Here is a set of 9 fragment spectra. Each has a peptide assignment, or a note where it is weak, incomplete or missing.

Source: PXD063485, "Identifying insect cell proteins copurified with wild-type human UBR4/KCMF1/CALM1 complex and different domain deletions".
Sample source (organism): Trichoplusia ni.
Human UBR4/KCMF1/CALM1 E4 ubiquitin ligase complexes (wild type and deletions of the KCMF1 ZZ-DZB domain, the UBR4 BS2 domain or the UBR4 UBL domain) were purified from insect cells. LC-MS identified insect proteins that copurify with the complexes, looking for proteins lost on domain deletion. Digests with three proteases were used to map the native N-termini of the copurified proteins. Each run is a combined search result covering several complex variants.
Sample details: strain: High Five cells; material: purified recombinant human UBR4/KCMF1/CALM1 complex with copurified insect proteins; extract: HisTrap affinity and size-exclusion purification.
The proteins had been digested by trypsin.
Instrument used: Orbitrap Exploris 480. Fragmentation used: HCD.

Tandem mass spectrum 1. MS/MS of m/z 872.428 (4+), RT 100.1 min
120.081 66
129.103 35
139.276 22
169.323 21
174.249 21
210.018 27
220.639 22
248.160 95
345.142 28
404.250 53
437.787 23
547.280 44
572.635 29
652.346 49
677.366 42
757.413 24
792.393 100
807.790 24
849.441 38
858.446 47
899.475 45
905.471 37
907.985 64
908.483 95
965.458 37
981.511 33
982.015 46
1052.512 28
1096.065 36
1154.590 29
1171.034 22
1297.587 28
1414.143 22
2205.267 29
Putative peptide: [Carbamyl]-WAREHLEKPIPIDSVFTQDEM[Oxidation]IDC[Carbamidomethyl]IGVTK
ID confidence: 0.30
Lower-ranked matches: WAREHLEK[Carbamyl]PIPIDSVFTQDEM[Oxidation]IDC[Carbamidomethyl]IGVTK, probability 0.05
Labelled peaks, assuming the first:
248.160 y2
404.250 y4
677.366 y6
792.393 y7
905.471 y8
1052.512 y9
965.458 b7
547.280 b8^2+
652.346 b10^2+
757.413 b12^2+
858.446 b14^2+
572.635 b14^3+
907.985 b15^2+
981.511 b16^2+
1096.065 b18^2+
129.103 y1-18
849.441 b14-18^2+
899.475 b15-17^2+
345.142 int. TQD
120.081 F immonium
908.483 b15^2+ isotope
982.015 b16^2+ isotope

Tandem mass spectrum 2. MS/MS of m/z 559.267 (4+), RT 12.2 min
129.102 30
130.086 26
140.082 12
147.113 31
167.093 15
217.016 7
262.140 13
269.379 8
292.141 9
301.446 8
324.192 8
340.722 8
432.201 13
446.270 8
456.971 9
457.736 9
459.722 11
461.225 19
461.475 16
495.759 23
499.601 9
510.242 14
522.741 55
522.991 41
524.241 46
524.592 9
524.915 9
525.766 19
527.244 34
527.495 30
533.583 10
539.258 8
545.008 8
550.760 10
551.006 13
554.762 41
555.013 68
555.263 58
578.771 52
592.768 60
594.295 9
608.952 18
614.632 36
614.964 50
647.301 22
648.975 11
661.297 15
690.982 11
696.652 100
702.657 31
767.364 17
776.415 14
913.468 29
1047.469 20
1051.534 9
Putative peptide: H[Carbamidomethyl]PGGRGNAGGEHHHRINMDK
ID confidence: 0.35
Lower-ranked matches: [Carbamidomethyl]-HPGGRGNAGGEHHHRINMDK, probability 0.25
Labelled peaks, assuming the first:
147.113 y1
262.140 y2
776.415 y6
913.468 y7
525.766 y8^2+
594.295 y9^2+
539.258 y14^3+
292.141 b2
459.722 b10^2+
1047.469 b11
524.241 b11^2+
592.768 b12^2+
661.297 b13^2+
614.632 b17^3+
696.652 b19^3+
129.102 y1-18
130.086 y1-17
167.093 a1
554.762 p-18^4+
555.013 p-17^4+
555.263 p-17^4+ isotope
614.964 b17^3+ isotope

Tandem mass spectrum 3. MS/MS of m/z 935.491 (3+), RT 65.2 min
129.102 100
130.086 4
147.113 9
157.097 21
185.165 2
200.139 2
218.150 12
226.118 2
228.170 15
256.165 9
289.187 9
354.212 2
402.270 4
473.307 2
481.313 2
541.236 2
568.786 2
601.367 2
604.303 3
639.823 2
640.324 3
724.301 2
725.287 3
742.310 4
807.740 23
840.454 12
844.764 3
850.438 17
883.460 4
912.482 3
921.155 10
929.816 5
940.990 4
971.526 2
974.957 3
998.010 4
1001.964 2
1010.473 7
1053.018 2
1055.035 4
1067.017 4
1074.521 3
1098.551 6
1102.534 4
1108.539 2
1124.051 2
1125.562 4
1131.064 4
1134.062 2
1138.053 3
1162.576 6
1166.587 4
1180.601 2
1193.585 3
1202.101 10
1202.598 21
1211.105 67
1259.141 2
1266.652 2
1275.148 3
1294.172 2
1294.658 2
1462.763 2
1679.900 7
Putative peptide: [Carbamyl]-LVKPGASNNGGSPPC[Carbamidomethyl]VVRGGAGGAGAALAAK
ID confidence: 0.80
Labelled peaks:
147.113 y1
218.150 y2
289.187 y3
402.270 y4
473.307 y5
601.367 y7
971.526 y13
1679.900 y19
840.454 y19^2+
912.482 y21^2+
940.990 y22^2+
998.010 y23^2+
1055.035 y24^2+
1098.551 y25^2+
1134.062 y26^2+
1162.576 y27^2+
1211.105 y28^2+
807.740 y28^3+
1275.148 y29^2+
850.438 y29^3+
883.460 y30^3+
157.097 b1
256.165 b2
481.313 b4
1125.562 b12
1131.064 b25^2+
1166.587 b26^2+
1202.101 b27^2+
130.086 y1-17
200.139 y2-18
1202.598 y28-17^2+
1108.539 b12-17
1193.585 b27-17^2+
129.102 a1
228.170 a2
929.816 p-17^3+
226.118 int. PGA
354.212 int. KPGA
541.236 int. PGASNN

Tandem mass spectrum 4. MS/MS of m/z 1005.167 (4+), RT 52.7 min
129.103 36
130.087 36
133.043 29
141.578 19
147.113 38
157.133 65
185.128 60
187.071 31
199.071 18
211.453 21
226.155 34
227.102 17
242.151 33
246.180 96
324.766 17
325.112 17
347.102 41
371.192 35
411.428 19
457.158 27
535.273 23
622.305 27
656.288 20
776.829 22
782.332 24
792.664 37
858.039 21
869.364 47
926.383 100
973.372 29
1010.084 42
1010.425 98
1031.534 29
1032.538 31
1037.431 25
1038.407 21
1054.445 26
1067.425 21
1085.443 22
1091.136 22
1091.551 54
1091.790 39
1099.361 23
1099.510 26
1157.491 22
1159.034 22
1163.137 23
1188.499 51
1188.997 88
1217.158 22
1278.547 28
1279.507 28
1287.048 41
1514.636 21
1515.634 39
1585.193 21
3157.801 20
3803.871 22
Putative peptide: ALGEC[Carbamidomethyl]SEGGEPDDEPVPKEEGDSGIDANSQGSC[Carbamidomethyl]SSSDVK with a sodium ion in place of a proton (+21.982 Da) (unlocalised)
ID confidence: 0.40
Labelled peaks:
147.113 y1
246.180 y2
535.273 y5
622.305 y6
782.332 y7
869.364 y8
926.383 y9
1054.445 y10
1188.499 y23^2+
792.664 y23^3+
858.039 y25^3+
1514.636 y29^2+
1010.084 y29^3+
1163.137 y34^3+
185.128 b2
242.151 b3
371.192 b4
129.103 y1-18
130.087 y1-17
1037.431 y10-17
1067.425 y21-17^2+
157.133 a2
187.071 int. GE
226.155 int. PK
227.102 int. EP
347.102 int. GEC[Carbamidomethyl]
457.158 int. EPDD
133.043 C(cam) immonium
1010.425 y29^3+ isotope
1188.997 y23^2+ isotope

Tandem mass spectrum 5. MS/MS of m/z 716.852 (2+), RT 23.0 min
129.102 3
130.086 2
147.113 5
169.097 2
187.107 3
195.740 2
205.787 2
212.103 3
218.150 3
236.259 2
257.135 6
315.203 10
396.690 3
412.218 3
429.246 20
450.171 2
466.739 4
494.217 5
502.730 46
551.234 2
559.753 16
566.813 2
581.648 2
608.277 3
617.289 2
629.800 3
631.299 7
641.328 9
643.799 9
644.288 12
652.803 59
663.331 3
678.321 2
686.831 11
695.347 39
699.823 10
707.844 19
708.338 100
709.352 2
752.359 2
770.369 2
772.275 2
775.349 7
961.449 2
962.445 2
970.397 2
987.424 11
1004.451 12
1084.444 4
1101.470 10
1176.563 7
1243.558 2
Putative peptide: [Carbamyl]-GRYSREPDNPAK
ID confidence: 0.70
Labelled peaks:
147.113 y1
218.150 y2
315.203 y3
429.246 y4
641.328 y6
770.369 y7
1176.563 y10
257.135 b2
663.331 b5
396.690 b6^2+
1004.451 b8
502.730 b8^2+
559.753 b9^2+
608.277 b10^2+
643.799 b11^2+
129.102 y1-18
130.086 y1-17
412.218 y4-17
752.359 y7-18
775.349 b6-17
987.424 b8-17
494.217 b8-17^2+
1101.470 b9-17
551.234 b9-17^2+
707.844 p-18^2+
708.338 p-17^2+
169.097 int. PA
212.103 int. NP

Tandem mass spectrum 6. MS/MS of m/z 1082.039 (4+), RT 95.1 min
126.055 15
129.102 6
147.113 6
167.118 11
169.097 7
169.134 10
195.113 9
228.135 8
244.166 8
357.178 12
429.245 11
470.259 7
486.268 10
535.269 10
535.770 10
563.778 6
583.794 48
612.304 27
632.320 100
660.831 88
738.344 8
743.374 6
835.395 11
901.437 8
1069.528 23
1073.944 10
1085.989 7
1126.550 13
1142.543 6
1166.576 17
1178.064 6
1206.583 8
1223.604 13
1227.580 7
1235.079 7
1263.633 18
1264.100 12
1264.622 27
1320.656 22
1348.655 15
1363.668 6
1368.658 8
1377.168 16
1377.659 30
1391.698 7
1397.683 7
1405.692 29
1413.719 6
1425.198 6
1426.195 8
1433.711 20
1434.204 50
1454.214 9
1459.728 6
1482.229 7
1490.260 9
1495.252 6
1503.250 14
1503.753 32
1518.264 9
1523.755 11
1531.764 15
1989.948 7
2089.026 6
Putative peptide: unknown

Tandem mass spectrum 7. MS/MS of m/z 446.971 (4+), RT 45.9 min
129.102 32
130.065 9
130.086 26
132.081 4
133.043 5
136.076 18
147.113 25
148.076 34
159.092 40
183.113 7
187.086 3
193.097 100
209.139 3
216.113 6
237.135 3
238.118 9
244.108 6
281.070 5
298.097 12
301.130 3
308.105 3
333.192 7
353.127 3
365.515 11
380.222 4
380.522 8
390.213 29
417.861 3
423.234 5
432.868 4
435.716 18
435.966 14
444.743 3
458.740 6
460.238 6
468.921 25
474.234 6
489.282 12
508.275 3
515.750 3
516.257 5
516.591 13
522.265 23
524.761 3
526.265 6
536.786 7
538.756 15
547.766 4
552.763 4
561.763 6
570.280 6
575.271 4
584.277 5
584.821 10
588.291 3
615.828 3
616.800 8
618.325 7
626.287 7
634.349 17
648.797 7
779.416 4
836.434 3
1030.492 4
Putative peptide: [Carbamidomethyl]-YC[Carbamidomethyl]HVGRLSHEVGWK
ID confidence: 0.70
Lower-ranked matches: YC[Carbamidomethyl]H[Carbamidomethyl]VGRLSHEVGWK, probability 0.20
Labelled peaks, assuming the first:
147.113 y1
333.192 y2
390.213 y3
489.282 y4
618.325 y5
634.349 y11^2+
423.234 y11^3+
468.921 y12^3+
522.265 y13^3+
1030.492 b8
515.750 b8^2+
584.277 b9^2+
648.797 b10^2+
432.868 b10^3+
129.102 y1-18
130.086 y1-17
575.271 b9-18^2+
193.097 a1
353.127 a2
209.139 int. HV-28
216.113 int. GW-28
237.135 int. HV
244.108 int. GW
298.097 int. C[Carbamidomethyl]H
133.043 C(cam) immonium
136.076 Y immonium
159.092 W immonium

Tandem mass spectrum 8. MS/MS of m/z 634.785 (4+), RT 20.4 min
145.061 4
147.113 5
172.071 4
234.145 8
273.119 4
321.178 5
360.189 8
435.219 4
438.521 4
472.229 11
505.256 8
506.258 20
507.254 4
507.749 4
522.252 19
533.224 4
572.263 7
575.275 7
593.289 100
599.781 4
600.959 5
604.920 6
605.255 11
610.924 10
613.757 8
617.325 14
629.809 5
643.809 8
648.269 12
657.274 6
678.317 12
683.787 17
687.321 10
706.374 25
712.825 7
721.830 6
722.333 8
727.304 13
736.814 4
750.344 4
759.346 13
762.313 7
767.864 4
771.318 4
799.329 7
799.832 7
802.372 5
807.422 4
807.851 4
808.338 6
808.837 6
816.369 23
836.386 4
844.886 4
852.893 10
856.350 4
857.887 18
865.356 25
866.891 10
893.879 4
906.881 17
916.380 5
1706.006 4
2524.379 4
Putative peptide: MQSRRSQS[Phospho]ANSASSGNTIASNSSK
ID confidence: 0.35
Lower-ranked matches: MQSRRS[Phospho]QSANSASSGNTIASNSSK, probability 0.30; MQS[Phospho]RRSQSANSASSGNTIASNSSK, probability 0.30
Labelled peaks, assuming the first:
147.113 y1
234.145 y2
321.178 y3
435.219 y4
522.252 y5
593.289 y6
706.374 y7
807.422 y8
802.372 y23^3+
613.757 b10^2+
657.274 b11^2+
438.521 b11^3+
808.338 b15^2+
865.356 b16^2+
610.924 b17^3+
575.275 y6-18
472.229 b8-98^2+
507.749 b9-98^2+
648.269 b11-18^2+
643.809 b12-98^2+
683.787 b12-18^2+
687.321 b13-98^2+
727.304 b13-18^2+
771.318 b14-17^2+
759.346 b15-98^2+
799.329 b15-18^2+
799.832 b15-17^2+
816.369 b16-98^2+
856.350 b16-18^2+
866.891 b17-98^2+
906.881 b17-18^2+
145.061 int. SG
172.071 int. GN
273.119 int. ANS
808.837 b15^2+ isotope

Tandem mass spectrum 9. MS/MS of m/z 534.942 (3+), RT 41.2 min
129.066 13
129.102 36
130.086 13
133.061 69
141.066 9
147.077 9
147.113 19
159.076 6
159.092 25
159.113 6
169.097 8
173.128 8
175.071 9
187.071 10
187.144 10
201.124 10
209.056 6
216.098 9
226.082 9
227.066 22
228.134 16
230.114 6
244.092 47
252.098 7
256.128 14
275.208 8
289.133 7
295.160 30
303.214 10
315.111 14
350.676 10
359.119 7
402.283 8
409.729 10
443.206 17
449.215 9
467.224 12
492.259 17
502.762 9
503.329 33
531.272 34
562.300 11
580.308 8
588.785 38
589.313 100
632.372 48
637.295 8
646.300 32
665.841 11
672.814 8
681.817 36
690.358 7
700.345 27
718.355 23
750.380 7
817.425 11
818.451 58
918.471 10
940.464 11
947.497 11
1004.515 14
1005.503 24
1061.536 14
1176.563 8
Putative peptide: SSVQT[Dehydrated]LSTVEPGC[Carbamidomethyl]KK
ID confidence: 0.85
Molecular formula: C67H115N19O24S | Order taken from the database: V3-L6, G12-C13
Labelled peaks:
147.113 y1
275.208 y2
492.259 y4
589.313 y5
295.160 y5^2+
718.355 y6
817.425 y7
918.471 y8
1005.503 y9
175.071 b2
129.102 y1-18
130.086 y1-17
700.345 y6-18
350.676 y6-18^2+
256.128 b3-18
467.224 b5-18
580.308 b6-18
147.077 a2
315.111 int. PGC[Carbamidomethyl]
443.206 int. PGC[Carbamidomethyl]K